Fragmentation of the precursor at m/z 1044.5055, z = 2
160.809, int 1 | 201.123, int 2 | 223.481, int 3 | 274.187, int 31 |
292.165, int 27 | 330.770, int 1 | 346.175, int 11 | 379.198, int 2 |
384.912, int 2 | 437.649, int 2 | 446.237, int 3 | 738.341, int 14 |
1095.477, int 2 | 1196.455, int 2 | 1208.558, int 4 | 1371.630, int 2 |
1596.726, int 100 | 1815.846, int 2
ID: ISYKPQYLNQDYEGDVR, 99%
Modified residues: none | Chemical formula: C93H138N24O31 | Calculated monoisotopic mass: 2086.9960 Da | Mass error: +0.2 ppm | Matched intensity: 94% | Backbone bonds with an ion: 8 of 16 | Protein match: ABC transporter-related RNase L inhibitor (NVIE_017610, A0A060HHF1) | Measured neutral mass: 2086.996 Da
Peak labels: {"1596.73": "y_13", "274.19": "y_2", "292.17": "int. YK", "738.34": "y_6", "346.18": "b_3-H2O", "1208.56": "y_10", "446.24": "y_4", "1371.63": "y_11", "1095.48": "y_9", "201.12": "b_2", "379.20": "int. SYK"}

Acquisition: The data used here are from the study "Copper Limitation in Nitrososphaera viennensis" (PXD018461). Sample organism: Nitrososphaera viennensis EN76. Cleavage enzyme: trypsin. These spectra were measured on Q Exactive Plus. Fragment m/z values are singly charged equivalents where a charge could be assigned, and as recorded otherwise.